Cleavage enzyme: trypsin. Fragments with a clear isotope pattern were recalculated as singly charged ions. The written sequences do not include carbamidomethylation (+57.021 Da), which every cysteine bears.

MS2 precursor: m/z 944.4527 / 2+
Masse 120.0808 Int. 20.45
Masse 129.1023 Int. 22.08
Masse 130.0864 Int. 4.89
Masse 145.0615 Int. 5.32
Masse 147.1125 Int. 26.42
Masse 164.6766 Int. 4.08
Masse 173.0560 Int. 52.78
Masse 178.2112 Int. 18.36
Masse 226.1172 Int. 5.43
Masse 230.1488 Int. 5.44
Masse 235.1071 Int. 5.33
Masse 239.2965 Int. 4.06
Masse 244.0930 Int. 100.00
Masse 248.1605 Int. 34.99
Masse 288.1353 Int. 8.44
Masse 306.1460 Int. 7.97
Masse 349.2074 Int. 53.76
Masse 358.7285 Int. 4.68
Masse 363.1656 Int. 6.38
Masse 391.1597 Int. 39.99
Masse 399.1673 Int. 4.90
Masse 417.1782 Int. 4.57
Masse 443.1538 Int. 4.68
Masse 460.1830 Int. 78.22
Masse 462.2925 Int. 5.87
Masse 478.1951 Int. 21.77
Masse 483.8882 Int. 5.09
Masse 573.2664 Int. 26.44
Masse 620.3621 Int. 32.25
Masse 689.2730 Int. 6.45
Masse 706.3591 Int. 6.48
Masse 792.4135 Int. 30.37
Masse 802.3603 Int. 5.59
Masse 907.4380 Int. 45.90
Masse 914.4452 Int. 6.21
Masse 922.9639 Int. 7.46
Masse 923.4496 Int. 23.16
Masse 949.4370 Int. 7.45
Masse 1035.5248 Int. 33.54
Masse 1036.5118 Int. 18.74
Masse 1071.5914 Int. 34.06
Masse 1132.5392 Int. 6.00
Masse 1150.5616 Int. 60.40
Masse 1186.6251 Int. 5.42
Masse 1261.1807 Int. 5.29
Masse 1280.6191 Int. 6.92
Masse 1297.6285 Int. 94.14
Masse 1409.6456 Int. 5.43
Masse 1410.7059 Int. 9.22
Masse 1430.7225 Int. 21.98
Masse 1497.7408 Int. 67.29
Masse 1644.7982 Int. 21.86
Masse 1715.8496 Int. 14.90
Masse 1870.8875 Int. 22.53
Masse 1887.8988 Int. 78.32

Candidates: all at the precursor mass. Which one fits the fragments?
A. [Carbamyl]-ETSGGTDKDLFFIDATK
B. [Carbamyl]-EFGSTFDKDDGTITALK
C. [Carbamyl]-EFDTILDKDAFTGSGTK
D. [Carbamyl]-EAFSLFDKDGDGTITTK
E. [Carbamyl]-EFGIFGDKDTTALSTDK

D. Matched b and y ion counts: 4 for A, 3 for B, 4 for C, 18 for D and 3 for E.

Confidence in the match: 90%
Fragment ions:
120.0808 → immonium F
129.1023 → y1-18
130.0864 → y1-17
145.0615 → a1
147.1125 → y1
173.0560 → b1
230.1488 → y2-18
235.1071 → int(FS)
244.0930 → b2
248.1605 → y2
288.1353 → int(AFS-18)
306.1460 → int(AFS)
349.2074 → y3
363.1656 → a3
391.1597 → b3
460.1830 → b4-18
462.2925 → y4
478.1951 → b4
573.2664 → b5-18
620.3621 → y6
792.4135 → y8
907.4380 → y9
1035.5248 → y10
1132.5392 → y11-18
1150.5616 → y11
1297.6285 → y12
1410.7059 → y13
1497.7408 → y14
1644.7982 → y15
1715.8496 → y16
1887.8988 → parent